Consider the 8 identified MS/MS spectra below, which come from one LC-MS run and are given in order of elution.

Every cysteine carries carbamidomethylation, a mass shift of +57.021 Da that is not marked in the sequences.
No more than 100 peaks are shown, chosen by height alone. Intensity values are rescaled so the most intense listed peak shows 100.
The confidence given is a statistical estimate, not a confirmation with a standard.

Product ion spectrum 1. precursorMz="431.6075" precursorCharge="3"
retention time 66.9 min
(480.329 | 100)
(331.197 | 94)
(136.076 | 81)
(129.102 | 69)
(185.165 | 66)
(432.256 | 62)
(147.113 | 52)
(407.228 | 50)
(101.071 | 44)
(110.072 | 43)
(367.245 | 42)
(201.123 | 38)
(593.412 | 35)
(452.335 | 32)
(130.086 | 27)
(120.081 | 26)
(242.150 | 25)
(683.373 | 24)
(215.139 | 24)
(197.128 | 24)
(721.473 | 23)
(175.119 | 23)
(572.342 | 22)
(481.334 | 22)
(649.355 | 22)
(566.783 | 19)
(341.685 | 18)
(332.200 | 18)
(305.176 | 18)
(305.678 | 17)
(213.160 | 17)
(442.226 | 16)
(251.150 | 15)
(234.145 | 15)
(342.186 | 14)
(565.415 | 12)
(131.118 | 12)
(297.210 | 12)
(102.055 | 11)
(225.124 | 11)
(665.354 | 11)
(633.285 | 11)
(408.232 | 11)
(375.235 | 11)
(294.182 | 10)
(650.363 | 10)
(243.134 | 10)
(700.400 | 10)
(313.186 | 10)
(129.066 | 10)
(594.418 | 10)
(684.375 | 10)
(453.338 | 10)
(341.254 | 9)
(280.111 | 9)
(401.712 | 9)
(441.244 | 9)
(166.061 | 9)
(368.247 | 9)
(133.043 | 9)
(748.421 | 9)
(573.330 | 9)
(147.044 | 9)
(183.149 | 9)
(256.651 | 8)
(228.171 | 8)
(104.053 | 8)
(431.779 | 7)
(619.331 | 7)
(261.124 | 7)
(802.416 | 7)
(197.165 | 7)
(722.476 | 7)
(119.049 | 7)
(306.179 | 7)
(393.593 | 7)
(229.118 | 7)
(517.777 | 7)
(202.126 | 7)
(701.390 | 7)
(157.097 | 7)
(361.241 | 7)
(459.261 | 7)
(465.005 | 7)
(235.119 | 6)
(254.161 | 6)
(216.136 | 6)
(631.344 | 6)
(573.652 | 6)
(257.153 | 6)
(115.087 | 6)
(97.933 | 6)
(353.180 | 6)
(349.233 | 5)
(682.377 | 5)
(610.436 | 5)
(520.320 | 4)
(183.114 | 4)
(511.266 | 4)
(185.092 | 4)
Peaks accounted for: 147.11 is y1; 234.15 is y2; 331.20 is y3; 459.26 is y4; 572.34 is y5; 700.40 is y6; 254.16 is b2; 367.25 is b3; 480.33 is b4; 593.41 is b5; 297.21 is b5²⁺; 721.47 is b6; 361.24 is b6²⁺; 129.10 is y1-H2O; 130.09 is y1-NH3; 216.14 is y2-H2O; 313.19 is y3-H2O; 157.10 is y3-H2O²⁺; 441.24 is y4-H2O; 442.23 is y4-NH3; 683.37 is y6-NH3; 349.23 is b3-H2O; 175.12 is b3-H2O²⁺; 452.34 is a4; 565.42 is a5; 101.07 is imm Q; 332.20 is y3 iso1; 368.25 is b3 iso1; 453.34 is a4 iso1; 481.33 is b4 iso1; 594.42 is b5 iso1; 684.38 is y6-NH3 iso1; 722.48 is b6 iso1
Peptide: RPLILQLQPSK (near certain)
Modified residues: none | Source protein: dynamin GTPase (NEMVEDRAFT_v1g174867, A7SVT4)

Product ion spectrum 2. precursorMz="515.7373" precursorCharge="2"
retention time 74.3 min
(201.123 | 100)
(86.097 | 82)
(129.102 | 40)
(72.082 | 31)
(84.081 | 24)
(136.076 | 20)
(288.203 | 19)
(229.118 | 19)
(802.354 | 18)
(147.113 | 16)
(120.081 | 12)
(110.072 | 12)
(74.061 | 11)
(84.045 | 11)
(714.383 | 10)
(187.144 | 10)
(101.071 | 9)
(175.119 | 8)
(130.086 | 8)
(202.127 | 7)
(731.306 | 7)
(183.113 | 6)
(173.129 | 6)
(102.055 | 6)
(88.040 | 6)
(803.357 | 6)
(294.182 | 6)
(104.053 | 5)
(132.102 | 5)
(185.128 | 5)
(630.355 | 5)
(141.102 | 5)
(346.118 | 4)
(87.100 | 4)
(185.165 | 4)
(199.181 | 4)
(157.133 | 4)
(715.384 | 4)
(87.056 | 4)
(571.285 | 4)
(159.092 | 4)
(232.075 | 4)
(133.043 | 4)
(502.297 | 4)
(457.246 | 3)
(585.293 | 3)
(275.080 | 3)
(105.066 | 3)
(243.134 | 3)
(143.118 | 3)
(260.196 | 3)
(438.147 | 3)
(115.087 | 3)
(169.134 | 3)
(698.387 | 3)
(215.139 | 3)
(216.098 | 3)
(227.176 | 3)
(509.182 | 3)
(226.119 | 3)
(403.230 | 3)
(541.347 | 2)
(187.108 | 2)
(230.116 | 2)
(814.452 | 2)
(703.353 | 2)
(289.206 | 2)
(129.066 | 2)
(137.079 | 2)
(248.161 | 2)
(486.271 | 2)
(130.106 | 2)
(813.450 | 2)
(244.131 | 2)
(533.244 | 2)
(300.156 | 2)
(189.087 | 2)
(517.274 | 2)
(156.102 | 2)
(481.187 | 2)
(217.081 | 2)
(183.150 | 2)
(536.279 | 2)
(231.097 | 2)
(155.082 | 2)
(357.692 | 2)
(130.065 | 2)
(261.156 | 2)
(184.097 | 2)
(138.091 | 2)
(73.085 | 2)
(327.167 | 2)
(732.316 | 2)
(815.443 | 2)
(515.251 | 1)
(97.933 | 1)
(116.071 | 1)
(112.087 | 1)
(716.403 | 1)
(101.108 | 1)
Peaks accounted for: 147.11 is y1; 294.18 is y2; 457.25 is y3; 571.29 is y4; 731.31 is y5; 802.35 is y6; 229.12 is b2; 300.16 is b3; 129.10 is y1-H2O; 130.09 is y1-NH3; 88.04 is a1; 201.12 is a2; 157.13 is int(LA-CO); 185.13 is int(LA); 232.08 is int(AC); 275.08 is int(CN); 346.12 is int(ACN); 438.15 is int(CNY); 509.18 is int(ACNY); 84.08 is imm K-NH3; 86.10 is imm L/I; 87.06 is imm N; 101.11 is imm K; 120.08 is imm F; 133.04 is imm C(cam); 136.08 is imm Y; 87.10 is imm L/I iso1; 130.11 is y1-H2O iso1; 137.08 is imm Y iso1; 202.13 is a2 iso1; 732.32 is y5 iso1; 803.36 is y6 iso1
Peptide: DLACNYFK (near certain)
Modified residues: only the fixed ones | Source protein: Dipeptidyl-peptidase IV (NEMVEDRAFT_v1g197301, A7RHS0)

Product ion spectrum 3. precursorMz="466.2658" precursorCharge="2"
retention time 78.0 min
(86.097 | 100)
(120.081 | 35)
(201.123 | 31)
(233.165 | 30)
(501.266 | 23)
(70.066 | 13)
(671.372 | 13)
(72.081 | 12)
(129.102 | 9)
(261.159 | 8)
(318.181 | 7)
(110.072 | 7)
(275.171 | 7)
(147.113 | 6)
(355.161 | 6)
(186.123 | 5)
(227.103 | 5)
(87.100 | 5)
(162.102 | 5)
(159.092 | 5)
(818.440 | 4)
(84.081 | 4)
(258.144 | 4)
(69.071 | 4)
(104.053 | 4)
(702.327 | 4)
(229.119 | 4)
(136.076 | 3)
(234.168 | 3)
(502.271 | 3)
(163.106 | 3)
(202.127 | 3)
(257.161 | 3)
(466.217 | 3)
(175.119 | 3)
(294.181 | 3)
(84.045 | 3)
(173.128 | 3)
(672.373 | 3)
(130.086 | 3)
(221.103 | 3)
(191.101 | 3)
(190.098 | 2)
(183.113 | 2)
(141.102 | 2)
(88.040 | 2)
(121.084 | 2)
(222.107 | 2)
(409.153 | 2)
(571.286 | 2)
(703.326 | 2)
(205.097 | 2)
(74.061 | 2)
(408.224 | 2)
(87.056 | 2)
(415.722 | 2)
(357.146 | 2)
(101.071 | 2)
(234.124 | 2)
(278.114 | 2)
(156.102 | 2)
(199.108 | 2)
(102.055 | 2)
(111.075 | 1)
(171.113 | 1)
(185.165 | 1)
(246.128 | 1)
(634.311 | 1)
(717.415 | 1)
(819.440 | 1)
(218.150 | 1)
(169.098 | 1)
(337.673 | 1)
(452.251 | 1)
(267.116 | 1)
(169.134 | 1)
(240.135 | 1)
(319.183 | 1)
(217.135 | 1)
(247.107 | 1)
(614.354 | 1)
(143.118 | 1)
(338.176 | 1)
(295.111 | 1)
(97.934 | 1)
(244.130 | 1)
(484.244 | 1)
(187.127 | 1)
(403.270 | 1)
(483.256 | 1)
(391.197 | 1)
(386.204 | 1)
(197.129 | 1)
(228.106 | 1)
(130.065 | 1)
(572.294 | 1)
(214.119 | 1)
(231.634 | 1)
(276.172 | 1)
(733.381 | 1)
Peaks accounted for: 147.11 is y1; 275.17 is y2; 501.27 is y4; 614.35 is y5; 671.37 is y6; 818.44 is y7; 261.16 is b2; 318.18 is b3; 129.10 is y1-H2O; 130.09 is y1-NH3; 257.16 is y2-H2O; 258.14 is y2-NH3; 386.20 is y3-H2O; 483.26 is y4-H2O; 484.24 is y4-NH3; 233.17 is a2; 143.12 is int(GL-CO); 171.11 is int(GL); 199.11 is int(PE-CO); 205.10 is int(FG); 227.10 is int(PE); 355.16 is int(PEQ); 70.07 is imm P; 84.05 is imm E-H2O; 84.08 is imm K-NH3; 86.10 is imm L/I; 101.07 is imm Q; 102.06 is imm E; 120.08 is imm F; 87.10 is imm L/I iso1; 121.08 is imm F iso1; 228.11 is int(PE) iso1; 234.17 is a2 iso1; 276.17 is y2 iso1; 319.18 is b3 iso1; 502.27 is y4 iso1; 672.37 is y6 iso1; 819.44 is y7 iso1
Peptide: IFGLPEQK (near certain)
Modified residues: none

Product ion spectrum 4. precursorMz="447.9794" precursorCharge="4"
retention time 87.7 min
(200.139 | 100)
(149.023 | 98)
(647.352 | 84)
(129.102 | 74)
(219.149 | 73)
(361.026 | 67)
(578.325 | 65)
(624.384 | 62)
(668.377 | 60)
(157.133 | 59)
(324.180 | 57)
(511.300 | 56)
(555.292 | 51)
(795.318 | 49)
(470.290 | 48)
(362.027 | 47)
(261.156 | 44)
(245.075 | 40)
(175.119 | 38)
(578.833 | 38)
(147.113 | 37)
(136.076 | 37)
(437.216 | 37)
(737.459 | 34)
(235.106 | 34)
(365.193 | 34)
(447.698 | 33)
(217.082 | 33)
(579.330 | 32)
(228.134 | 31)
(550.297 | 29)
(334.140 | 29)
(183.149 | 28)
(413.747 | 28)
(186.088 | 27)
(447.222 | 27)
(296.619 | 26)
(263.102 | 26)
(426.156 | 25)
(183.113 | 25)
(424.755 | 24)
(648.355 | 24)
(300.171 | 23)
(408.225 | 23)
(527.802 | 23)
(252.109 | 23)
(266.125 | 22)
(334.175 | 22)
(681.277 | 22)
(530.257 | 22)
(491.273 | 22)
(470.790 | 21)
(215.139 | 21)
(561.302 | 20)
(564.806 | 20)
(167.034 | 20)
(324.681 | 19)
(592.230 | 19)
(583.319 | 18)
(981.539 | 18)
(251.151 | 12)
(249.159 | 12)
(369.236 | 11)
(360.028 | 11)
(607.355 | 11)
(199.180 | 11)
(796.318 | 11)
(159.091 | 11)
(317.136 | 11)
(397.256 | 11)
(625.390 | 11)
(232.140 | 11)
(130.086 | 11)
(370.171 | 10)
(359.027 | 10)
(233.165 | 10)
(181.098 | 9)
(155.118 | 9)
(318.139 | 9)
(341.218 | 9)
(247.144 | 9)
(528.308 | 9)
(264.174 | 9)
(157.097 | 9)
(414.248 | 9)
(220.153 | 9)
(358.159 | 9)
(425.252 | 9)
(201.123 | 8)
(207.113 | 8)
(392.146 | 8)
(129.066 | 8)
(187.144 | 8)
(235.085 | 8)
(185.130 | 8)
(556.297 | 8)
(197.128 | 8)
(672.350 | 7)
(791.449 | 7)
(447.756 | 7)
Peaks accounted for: 147.11 is y1; 397.26 is y3; 511.30 is y4; 624.38 is y5; 369.24 is y6²⁺; 981.54 is y8; 491.27 is y8²⁺; 564.81 is y9²⁺; 129.10 is y1-H2O; 130.09 is y1-NH3; 607.36 is y5-NH3; 424.76 is y7-H2O²⁺; 625.39 is y5 iso1
Peptide: MKANTDFDELINHLK (very likely)
Modified residues: none | Source protein: Uncharacterized protein (NEMVEDRAFT_v1g245598, A7SJ55)

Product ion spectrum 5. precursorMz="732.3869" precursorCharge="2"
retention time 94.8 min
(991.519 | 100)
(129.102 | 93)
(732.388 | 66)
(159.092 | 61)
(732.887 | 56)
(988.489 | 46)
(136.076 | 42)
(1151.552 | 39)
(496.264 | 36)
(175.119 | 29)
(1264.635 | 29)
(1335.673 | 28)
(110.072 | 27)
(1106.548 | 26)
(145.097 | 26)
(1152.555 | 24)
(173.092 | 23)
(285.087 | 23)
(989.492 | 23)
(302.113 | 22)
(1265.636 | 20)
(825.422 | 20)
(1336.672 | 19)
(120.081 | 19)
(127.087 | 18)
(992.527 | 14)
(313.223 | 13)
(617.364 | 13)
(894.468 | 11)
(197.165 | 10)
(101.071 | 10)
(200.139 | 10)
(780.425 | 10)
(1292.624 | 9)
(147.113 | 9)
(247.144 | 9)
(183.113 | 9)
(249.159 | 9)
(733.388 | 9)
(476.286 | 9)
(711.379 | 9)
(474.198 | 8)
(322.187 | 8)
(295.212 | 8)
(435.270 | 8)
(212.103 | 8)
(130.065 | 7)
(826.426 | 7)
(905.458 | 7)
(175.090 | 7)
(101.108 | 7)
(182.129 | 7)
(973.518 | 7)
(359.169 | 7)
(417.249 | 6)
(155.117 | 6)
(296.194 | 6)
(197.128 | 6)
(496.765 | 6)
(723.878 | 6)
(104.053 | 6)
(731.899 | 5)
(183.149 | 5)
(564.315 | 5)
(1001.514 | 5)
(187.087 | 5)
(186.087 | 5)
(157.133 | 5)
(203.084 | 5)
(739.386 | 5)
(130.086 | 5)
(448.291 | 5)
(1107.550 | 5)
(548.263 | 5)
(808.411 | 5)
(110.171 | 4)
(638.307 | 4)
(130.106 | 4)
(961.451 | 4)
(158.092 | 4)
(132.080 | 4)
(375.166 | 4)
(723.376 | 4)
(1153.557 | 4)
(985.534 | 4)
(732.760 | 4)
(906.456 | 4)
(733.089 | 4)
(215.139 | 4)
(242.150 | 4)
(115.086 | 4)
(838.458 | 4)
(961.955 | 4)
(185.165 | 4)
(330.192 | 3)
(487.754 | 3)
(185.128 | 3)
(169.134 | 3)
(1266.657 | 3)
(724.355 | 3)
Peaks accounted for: 175.12 is y1; 322.19 is y2; 435.27 is y3; 564.32 is y4; 711.38 is y5; 825.42 is y6; 988.49 is y7; 1151.55 is y8; 1264.64 is y9; 1335.67 is y10; 200.14 is b2; 313.22 is b3; 476.29 is b4; 158.09 is y1-NH3; 182.13 is b2-H2O; 183.11 is b2-NH3; 295.21 is b3-H2O; 296.19 is b3-NH3; 101.11 is a1; 448.29 is a4; 723.38 is p-H2O²⁺; 723.88 is p-NH3²⁺; 732.39 is p²⁺; 120.08 is imm F; 136.08 is imm Y; 732.89 is p²⁺ iso1; 733.39 is p²⁺ iso2; 826.43 is y6 iso1; 989.49 is y7 iso1; 1152.56 is y8 iso1; 1153.56 is y8 iso2; 1265.64 is y9 iso1; 1336.67 is y10 iso1
Peptide: KALYYNFELFR (near certain)
Modified residues: none | Source protein: RRM domain-containing protein (NEMVEDRAFT_v1g113484, A7SCN6)

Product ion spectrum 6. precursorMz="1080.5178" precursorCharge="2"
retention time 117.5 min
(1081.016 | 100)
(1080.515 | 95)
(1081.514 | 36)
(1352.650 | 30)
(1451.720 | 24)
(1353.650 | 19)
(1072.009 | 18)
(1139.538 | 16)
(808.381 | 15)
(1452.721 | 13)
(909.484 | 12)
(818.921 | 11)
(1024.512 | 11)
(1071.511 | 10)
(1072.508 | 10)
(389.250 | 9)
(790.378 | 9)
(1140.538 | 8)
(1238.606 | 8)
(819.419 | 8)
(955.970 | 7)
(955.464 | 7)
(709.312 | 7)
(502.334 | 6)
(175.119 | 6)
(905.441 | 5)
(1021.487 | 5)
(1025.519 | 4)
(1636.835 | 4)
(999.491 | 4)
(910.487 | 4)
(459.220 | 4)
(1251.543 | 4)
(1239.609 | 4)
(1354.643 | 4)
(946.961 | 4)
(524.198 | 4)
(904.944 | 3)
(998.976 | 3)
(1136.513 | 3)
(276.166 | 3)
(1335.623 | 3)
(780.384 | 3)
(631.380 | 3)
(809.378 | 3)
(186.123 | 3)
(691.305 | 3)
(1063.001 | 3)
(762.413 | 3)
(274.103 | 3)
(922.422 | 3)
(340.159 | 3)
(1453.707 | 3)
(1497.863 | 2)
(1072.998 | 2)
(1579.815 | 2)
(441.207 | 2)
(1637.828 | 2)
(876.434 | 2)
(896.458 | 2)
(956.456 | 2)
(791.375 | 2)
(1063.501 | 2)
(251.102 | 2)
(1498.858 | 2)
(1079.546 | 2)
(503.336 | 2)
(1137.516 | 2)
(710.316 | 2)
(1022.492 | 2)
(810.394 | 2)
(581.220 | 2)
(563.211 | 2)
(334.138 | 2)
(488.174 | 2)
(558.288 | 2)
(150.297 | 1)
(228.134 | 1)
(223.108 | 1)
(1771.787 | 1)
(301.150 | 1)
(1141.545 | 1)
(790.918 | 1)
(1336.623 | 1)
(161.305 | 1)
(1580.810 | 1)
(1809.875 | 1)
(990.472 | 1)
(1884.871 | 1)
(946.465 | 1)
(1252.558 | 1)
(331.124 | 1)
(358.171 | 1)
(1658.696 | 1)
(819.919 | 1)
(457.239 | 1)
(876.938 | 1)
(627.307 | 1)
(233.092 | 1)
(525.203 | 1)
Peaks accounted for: 175.12 is y1; 276.17 is y2; 389.25 is y3; 502.33 is y4; 631.38 is y5; 762.41 is y6; 909.48 is y7; 1024.51 is y8; 1139.54 is y9; 1238.61 is y10; 1352.65 is y11; 1451.72 is y12; 1579.82 is y13; 1636.84 is y14; 818.92 is y14²⁺; 876.43 is y15²⁺; 904.94 is y16²⁺; 955.46 is y17²⁺; 998.98 is y18²⁺; 251.10 is b2; 524.20 is b5; 581.22 is b6; 709.31 is b7; 808.38 is b8; 922.42 is b9; 1021.49 is b10; 1136.51 is b11; 1251.54 is b12; 1658.70 is b15; 1771.79 is b16; 1884.87 is b17; 1335.62 is y11-NH3; 946.47 is y17-H2O²⁺; 946.96 is y17-NH3²⁺; 990.47 is y18-NH3²⁺; 233.09 is b2-H2O; 334.14 is b3-H2O; 563.21 is b6-H2O; 691.31 is b7-H2O; 790.38 is b8-H2O; 223.11 is a2; 780.38 is a8; 1071.51 is p-H2O²⁺; 1072.01 is p-NH3²⁺; 1080.52 is p²⁺; 186.12 is int(GK); 274.10 is int(TGD); 301.15 is int(DGK); 331.12 is int(TGDG); 358.17 is int(GDGK); 503.34 is y4 iso1; 525.20 is b5 iso1; 710.32 is b7 iso1; 791.38 is b8-H2O iso1; 809.38 is b8 iso1; 819.42 is y14²⁺ iso1; 819.92 is y14²⁺ iso2; 876.94 is y15²⁺ iso1; 905.44 is y16²⁺ iso1; 910.49 is y7 iso1; 955.97 is y17²⁺ iso1; 1022.49 is b10 iso1; 1025.52 is y8 iso1; 1072.51 is p-NH3²⁺ iso1; 1081.02 is p²⁺ iso1; 1081.51 is p²⁺ iso2; 1137.52 is b11 iso1; 1140.54 is y9 iso1; 1141.55 is y9 iso2; 1239.61 is y10 iso1; 1336.62 is y11-NH3 iso1; 1353.65 is y11 iso1; 1354.64 is y11 iso2; 1452.72 is y12 iso1; 1580.81 is y13 iso1; 1637.83 is y14 iso1
Peptide: YSTGDGKVNVDDFMEILTR (near certain)
Modified residues: none | Source protein: Uncharacterized protein (NEMVEDRAFT_v1g243450, A7S7W7)

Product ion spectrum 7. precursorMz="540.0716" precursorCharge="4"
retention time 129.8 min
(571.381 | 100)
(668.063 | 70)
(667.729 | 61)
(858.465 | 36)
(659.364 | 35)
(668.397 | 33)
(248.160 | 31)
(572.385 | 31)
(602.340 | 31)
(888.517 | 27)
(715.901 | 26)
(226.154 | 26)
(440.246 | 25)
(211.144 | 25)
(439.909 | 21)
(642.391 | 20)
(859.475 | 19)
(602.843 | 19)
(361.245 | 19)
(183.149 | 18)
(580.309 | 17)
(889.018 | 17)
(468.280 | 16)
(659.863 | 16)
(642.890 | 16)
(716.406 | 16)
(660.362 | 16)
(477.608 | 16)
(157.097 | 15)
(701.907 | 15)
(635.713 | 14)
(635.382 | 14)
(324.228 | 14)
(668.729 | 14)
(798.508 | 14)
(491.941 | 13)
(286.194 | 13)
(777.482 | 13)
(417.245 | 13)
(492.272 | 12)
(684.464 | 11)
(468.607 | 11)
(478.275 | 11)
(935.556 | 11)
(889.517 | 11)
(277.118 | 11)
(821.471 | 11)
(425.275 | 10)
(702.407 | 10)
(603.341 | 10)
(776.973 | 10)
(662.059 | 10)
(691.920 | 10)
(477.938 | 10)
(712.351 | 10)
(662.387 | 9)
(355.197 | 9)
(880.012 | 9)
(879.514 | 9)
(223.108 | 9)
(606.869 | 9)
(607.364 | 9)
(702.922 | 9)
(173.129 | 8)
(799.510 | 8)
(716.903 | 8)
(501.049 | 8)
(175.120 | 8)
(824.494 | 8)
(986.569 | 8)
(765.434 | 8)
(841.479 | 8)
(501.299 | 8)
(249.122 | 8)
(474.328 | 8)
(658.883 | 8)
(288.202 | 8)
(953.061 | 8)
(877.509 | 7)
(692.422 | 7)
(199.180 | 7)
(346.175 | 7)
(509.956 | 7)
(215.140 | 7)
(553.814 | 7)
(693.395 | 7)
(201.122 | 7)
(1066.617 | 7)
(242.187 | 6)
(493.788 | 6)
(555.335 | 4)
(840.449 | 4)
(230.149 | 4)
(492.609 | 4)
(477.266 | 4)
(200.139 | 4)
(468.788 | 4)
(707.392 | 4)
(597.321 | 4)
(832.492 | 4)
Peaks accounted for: 175.12 is y1; 288.20 is y2; 417.25 is y3; 858.47 is y7; 986.57 is y8; 493.79 is y8²⁺; 606.87 is y10²⁺; 642.39 is y11²⁺; 691.92 is y12²⁺; 776.97 is y14²⁺; 477.27 is b4; 935.56 is b17²⁺; 840.45 is y7-H2O; 832.49 is y15-NH3²⁺; 346.18 is b3-H2O; 223.11 is a2; 642.89 is y11²⁺ iso1; 692.42 is y12²⁺ iso1; 859.48 is y7 iso1
Peptide: YSLLQGLVALLKPTKDEIR (near certain)
Modified residues: none | Source protein: Armadillo-like helical domain containing protein 1 (NEMVEDRAFT_v1g159633, A7RJY7)

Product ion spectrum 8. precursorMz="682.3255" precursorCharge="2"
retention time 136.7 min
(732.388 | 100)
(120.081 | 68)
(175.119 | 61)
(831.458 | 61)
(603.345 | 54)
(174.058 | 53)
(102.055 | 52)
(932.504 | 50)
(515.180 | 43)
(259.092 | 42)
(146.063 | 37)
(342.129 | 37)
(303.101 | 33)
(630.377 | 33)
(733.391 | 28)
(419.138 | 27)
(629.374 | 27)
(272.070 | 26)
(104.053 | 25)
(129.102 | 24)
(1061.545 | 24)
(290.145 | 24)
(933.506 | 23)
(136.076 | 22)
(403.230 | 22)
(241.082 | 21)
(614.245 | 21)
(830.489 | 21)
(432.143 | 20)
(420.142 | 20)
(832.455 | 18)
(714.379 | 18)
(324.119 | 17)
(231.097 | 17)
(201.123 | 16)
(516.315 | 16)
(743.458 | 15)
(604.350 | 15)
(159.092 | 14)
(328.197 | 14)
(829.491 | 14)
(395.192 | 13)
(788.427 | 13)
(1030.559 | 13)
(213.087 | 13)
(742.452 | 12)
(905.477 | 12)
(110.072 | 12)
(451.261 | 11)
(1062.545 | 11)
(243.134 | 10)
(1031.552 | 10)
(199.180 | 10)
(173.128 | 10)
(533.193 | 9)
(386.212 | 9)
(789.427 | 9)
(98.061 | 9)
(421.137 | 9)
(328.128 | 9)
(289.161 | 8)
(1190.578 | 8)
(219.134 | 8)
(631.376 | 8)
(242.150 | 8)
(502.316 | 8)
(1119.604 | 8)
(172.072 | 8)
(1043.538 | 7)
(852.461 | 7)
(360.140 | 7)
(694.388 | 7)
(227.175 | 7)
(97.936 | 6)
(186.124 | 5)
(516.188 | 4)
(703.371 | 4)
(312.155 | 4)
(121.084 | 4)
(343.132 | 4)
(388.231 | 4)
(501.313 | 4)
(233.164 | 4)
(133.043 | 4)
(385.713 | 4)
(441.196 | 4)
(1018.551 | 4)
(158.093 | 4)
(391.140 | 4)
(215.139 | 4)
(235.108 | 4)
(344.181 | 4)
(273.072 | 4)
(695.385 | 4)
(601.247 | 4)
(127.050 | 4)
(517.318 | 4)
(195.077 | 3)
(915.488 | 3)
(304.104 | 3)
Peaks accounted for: 175.12 is y1; 290.15 is y2; 403.23 is y3; 516.32 is y4; 603.35 is y5; 732.39 is y6; 831.46 is y7; 932.50 is y8; 1061.55 is y9; 174.06 is b1; 303.10 is b2; 432.14 is b3; 533.19 is b4; 158.09 is y1-NH3; 714.38 is y6-H2O; 1043.54 is y9-H2O; 515.18 is b4-H2O; 614.25 is b5-H2O; 146.06 is a1; 173.13 is int(TV-CO); 199.18 is int(LI-CO); 201.12 is int(TV); 213.09 is int(ET-H2O); 227.18 is int(LI); 231.10 is int(ET); 241.08 is int(EE-H2O); 259.09 is int(EE); 342.13 is int(EET-H2O); 360.14 is int(EET); 102.06 is imm E; 104.05 is imm M; 304.10 is b2 iso1; 343.13 is int(EET-H2O) iso1; 516.19 is b4-H2O iso1; 517.32 is y4 iso1; 604.35 is y5 iso1; 733.39 is y6 iso1; 832.46 is y7 iso1; 933.51 is y8 iso1; 1062.55 is y9 iso1
Peptide: (+42.01)-MEETVESLIDR (near certain)
Modified residues: acetylation on the N-terminus | Source protein: ADP-ribosylation factor-binding protein GGA1 (NEMVEDRAFT_v1g240781, A7RUG6)

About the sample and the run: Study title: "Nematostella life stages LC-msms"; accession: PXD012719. Taxonomy: Nematostella vectensis. The enzyme used for digestion was trypsin. Spectra from Q Exactive, fragmentation method HCD.